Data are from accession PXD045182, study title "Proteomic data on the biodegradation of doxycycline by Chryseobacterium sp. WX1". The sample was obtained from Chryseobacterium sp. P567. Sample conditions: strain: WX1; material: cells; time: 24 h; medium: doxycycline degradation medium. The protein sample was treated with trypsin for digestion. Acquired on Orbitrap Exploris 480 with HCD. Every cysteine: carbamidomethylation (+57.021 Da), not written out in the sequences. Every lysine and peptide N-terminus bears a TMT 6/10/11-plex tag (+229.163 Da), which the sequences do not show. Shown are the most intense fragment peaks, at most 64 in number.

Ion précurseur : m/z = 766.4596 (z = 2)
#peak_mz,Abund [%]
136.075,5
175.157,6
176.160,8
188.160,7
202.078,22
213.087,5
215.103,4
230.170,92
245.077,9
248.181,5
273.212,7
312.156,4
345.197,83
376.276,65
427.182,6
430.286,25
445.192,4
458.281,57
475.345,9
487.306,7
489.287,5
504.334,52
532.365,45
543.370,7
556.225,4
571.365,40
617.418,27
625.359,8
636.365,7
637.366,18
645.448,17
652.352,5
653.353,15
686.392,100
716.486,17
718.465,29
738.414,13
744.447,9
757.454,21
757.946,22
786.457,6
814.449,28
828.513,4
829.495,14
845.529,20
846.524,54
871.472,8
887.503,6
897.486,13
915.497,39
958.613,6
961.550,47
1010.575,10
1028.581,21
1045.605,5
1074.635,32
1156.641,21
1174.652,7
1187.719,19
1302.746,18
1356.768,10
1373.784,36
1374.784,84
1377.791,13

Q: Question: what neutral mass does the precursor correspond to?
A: 1530.905 Da. Working: subtract the proton mass 1.00728 from the m/z, then multiply by 2.

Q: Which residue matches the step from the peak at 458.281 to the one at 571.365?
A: The gap is 113.084, which matches leucine or isoleucine (L/I), residue mass 113.084.

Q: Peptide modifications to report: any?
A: No, none.

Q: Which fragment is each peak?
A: [(376.276, "y1+"), (504.334, "y2+"), (617.418, "y3+"), (718.465, "y4+"), (846.524, "y5+"), (961.550, "y6+"), (1074.635, "y7+"), (1187.719, "y8+"), (345.197, "b1+"), (458.281, "b2+"), (571.365, "b3+"), (686.392, "b4+"), (814.449, "b5+"), (915.497, "b6+"), (1028.581, "b7+"), (1156.641, "b8+"), (487.306, "y2-NH3+"), (828.513, "y5-H2O+"), (829.495, "y5-NH3+"), (897.486, "b6-H2O+"), (1010.575, "b7-H2O+"), (430.286, "a2+"), (543.370, "a3+"), (786.457, "a5+"), (887.503, "a6+"), (757.454, "parent-H2O++"), (757.946, "parent-NH3++"), (230.170, "cleaved tag")]

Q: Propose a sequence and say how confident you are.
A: DLIDQTIQK, probability 99%

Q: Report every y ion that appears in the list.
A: y1, y2, y3, y4, y5, y6, y7 and y8.

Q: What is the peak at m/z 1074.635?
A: The ion y7+ gives the peak at m/z 1074.635; it corresponds to the last 7 residues (IDQTIQK), charge 1+.

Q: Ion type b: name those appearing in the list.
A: b1, b2, b3, b4, b5, b6, b7 and b8.

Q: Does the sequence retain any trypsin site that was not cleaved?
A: Missed cleavages: none.